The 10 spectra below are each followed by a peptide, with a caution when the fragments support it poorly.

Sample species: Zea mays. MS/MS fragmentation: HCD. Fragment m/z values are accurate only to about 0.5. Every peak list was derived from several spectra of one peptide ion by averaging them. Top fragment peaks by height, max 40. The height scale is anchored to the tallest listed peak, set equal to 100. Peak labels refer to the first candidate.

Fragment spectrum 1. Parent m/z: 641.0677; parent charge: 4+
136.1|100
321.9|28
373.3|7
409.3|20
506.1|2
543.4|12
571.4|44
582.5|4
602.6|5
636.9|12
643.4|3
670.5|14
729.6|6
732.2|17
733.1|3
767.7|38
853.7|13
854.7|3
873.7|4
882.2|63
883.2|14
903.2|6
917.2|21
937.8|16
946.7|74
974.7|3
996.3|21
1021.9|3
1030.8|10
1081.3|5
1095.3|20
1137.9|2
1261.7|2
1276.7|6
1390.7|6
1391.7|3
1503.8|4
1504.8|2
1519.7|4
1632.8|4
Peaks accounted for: 136.1 is Imm-Y | 373.3 is y_3 | 543.4 is a_4 | 571.4 is b_4 | 636.9 is p-H2O++++ | 670.5 is b_5 | 729.6 is y_6 | 732.2 is y_12++ | 767.7 is y_13++ | 853.7 is y_15++ | 882.2 is y_16++ | 917.2 is b_16++ | 937.8 is y_17-H2O++ | 946.7 is y_17++ | 996.3 is y_18++ | 1030.8 is b_18++ | 1095.3 is b_19++
Sequences that fit:
1. RNHYVEGGDAGNRENYINELIK - 90%

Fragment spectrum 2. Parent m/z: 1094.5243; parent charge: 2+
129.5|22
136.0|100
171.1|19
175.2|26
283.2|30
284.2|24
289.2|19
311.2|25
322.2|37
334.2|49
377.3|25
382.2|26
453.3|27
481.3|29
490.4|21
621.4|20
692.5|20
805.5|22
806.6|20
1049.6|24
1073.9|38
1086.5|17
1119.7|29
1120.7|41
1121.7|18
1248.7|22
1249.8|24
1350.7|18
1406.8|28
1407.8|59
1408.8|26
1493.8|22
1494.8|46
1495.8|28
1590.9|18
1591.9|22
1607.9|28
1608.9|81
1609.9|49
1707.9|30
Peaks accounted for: 136.0 is Imm-Y | 171.1 is b_2 | 175.2 is y_1 | 334.2 is b_3 | 377.3 is y_3 | 453.3 is a_4 | 481.3 is b_4 | 490.4 is y_4 | 621.4 is y_5 | 692.5 is y_6 | 805.5 is y_7 | 1049.6 is y_9 | 1120.7 is y_10 | 1249.8 is y_11 | 1350.7 is y_12 | 1407.8 is y_13 | 1408.8 is y_13 13C | 1494.8 is y_14 | 1495.8 is y_14 13C | 1590.9 is y_15-H2O | 1591.9 is y_15-NH3 | 1608.9 is y_15 | 1609.9 is y_15 13C | 1707.9 is y_16
Sequences that fit:
1. VAYFVNSGTEAN[Deamidated]ELAMLMAR - 98%

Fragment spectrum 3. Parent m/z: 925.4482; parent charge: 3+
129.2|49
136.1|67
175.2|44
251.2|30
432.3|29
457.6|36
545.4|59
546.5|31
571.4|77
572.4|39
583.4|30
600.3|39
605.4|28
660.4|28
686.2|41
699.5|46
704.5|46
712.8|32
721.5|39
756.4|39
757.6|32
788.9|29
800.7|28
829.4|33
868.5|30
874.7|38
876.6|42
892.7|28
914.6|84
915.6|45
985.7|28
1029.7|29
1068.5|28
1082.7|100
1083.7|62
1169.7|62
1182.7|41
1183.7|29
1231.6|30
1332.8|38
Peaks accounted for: 129.2 is a_1 or y_1-H2O | 136.1 is Imm-Y | 600.3 is b_6 | 605.4 is y_5 | 686.2 is b_15++ | 699.5 is b_7 | 704.5 is y_6 | 756.4 is b_8 | 914.6 is y_8 | 915.6 is y_8 13C | 985.7 is y_9 | 1029.7 is y_21-H2O++ | 1082.7 is y_10 | 1083.7 is y_10 13C | 1169.7 is y_11 | 1231.6 is y_25++ | 1332.8 is y_12
Sequences that fit:
1. RVGDGDVGPN[Deamidated]TGGMGAYSPAPIVTDELK - 90%

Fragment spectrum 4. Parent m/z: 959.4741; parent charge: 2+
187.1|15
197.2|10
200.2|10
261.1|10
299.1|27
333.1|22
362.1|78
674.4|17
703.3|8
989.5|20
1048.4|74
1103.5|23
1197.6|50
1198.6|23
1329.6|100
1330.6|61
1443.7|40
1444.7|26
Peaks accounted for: 362.1 is b_3 | 674.4 is y_5 | 989.5 is y_8 | 1103.5 is y_9 | 1329.6 is y_11 | 1330.6 is y_11 13C | 1443.7 is y_12 | 1444.7 is y_12 13C
Sequences that fit:
1. TMEINPENAIMEELRK - 90%

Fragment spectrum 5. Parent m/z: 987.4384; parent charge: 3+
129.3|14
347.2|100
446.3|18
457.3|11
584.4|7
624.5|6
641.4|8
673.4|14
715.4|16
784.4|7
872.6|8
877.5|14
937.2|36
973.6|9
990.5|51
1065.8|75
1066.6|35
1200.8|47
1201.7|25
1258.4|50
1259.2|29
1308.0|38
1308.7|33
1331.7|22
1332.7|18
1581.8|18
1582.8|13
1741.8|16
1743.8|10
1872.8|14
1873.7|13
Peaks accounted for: 129.3 is y_1-H2O | 347.2 is b_3 | 446.3 is b_4 | 673.4 is y_6-H2O | 715.4 is b_7-NH3 | 872.6 is b_16++ | 937.2 is y_16++ | 973.6 is y_9-NH3 | 990.5 is y_9 | 1065.8 is y_19++ | 1200.8 is y_22++ | 1258.4 is y_23++ | 1308.0 is y_24++ | 1331.7 is y_12 | 1332.7 is y_12 13C | 1581.8 is y_14 | 1582.8 is y_14 13C | 1741.8 is y_15 | 1743.8 is b_16 | 1872.8 is y_16 | 1873.7 is y_16 13C
Sequences that fit:
1. SC[Carbamidomethyl]VVDGNVASVMC[Carbamidomethyl]SYNQVNGKPTC[Carbamidomethyl]ADK - 90%

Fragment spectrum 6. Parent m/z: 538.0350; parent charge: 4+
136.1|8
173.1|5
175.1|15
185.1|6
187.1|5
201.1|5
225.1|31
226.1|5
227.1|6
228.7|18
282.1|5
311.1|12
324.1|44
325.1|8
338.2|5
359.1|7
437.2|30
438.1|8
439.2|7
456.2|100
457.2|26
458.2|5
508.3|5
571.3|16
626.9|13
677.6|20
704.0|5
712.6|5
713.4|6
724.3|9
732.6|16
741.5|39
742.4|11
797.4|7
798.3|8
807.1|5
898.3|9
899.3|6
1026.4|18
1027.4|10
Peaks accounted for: 175.1 is y_1 | 225.1 is b_2 | 228.7 is y_4++ | 324.1 is b_3 | 359.1 is y_3 | 437.2 is b_4 | 438.1 is b_4 13C | 456.2 is y_4 | 457.2 is y_4 13C | 508.3 is a_5 | 571.3 is y_5 | 677.6 is y_12++ | 713.4 is y_13++ | 724.3 is b_7 | 741.5 is y_14++ | 798.3 is y_15-H2O++
Sequences that fit:
1. SHVIVMGATNRPN[Deamidated]SIDPALR - 50%
2. SHVIVMGATN[Deamidated]RPNSIDPALR - 50%
The peaks do not settle the modification site.

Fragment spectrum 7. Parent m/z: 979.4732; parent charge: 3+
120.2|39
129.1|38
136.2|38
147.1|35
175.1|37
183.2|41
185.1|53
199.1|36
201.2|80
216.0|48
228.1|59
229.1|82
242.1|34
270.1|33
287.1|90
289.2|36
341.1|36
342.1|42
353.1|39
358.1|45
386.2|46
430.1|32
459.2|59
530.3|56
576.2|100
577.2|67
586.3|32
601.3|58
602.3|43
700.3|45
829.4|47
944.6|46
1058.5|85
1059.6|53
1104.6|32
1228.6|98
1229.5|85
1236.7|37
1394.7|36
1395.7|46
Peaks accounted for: 147.1 is y_1 | 216.0 is b_3 | 287.1 is b_4 | 289.2 is y_3 | 386.2 is b_5 | 459.2 is y_5 | 530.3 is y_6 | 586.3 is y_12++ | 601.3 is y_7 | 700.3 is y_8 | 829.4 is y_9 | 944.6 is y_10 | 1058.5 is y_11 | 1059.6 is y_11 13C | 1228.6 is y_13 | 1229.5 is y_13 13C | 1395.7 is b_29++
Sequences that fit:
1. SGAAVSM[Oxidation]PGMM[Oxidation]DTVLN[Deamidated]LGLNDEVAAGLAAK - 45%
2. SGAAVSM[Oxidation]PGM[Oxidation]MDTVLN[Deamidated]LGLNDEVAAGLAAK - 40%
3. SGAAVSMPGM[Oxidation]M[Oxidation]DTVLN[Deamidated]LGLNDEVAAGLAAK - 10%
The peaks do not settle the modification site.

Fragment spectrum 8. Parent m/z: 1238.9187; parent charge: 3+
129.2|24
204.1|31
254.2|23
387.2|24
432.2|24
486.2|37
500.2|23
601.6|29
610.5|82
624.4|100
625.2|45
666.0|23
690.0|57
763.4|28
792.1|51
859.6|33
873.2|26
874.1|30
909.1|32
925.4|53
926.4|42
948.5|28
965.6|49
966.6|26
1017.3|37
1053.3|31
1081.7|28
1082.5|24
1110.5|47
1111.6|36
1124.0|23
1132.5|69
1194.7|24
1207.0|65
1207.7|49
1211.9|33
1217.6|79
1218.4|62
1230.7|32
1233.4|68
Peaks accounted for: 129.2 is a_1 or y_1-H2O | 254.2 is b_2 | 432.2 is y_4 | 874.1 is b_16++ | 925.4 is b_9 | 948.5 is y_9-NH3 | 965.6 is y_9 | 966.6 is y_9 13C | 1017.3 is b_19++ | 1081.7 is b_20++ | 1132.5 is b_21++
Sequences that fit:
1. RPEEIGAGDQ[Deamidated]GHMFGYATDETPELM[Oxidation]PLSHVLATK - 90%

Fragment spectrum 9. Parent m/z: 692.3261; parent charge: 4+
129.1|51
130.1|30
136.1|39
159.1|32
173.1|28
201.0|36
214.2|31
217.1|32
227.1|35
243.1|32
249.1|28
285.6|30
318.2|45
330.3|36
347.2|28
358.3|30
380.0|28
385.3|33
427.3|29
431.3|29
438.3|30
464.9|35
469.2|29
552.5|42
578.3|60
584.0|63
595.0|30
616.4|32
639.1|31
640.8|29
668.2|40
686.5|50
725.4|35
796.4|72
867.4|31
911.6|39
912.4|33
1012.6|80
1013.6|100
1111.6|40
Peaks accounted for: 129.1 is y_1-H2O | 358.3 is b_12++ | 431.3 is y_4 | 469.2 is b_8-H2O | 578.3 is y_5 | 686.5 is b_21++ | 725.4 is y_6 | 796.4 is y_7 | 911.6 is y_8 | 1012.6 is y_9 | 1111.6 is y_10
Sequences that fit:
1. SGGGGGGGGGGGGGGSGGANVANVVTDAFFNGIK - 90%

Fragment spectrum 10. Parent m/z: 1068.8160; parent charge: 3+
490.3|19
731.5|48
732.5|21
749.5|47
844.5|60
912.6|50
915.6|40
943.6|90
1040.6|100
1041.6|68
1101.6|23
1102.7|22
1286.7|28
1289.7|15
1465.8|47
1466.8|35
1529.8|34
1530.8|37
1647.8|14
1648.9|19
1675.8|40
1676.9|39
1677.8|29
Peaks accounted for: 731.5 is b_6 | 749.5 is y_6 | 844.5 is b_7 | 912.6 is y_7 | 915.6 is a_8 | 943.6 is b_8 | 1040.6 is y_9 | 1041.6 is y_9 13C | 1101.6 is a_9 | 1289.7 is b_10 | 1529.8 is y_13 | 1530.8 is y_13 13C | 1647.8 is a_13 | 1675.8 is b_13 | 1676.9 is b_13 13C
Sequences that fit:
1. RYPNAEIVWC[Carbamidomethyl]QEEPMNM[Oxidation]GAYSYINPR - 50%
2. RYPNAEIVWC[Carbamidomethyl]QEEPM[Oxidation]NMGAYSYINPR - 40%
The peaks do not settle the modification site.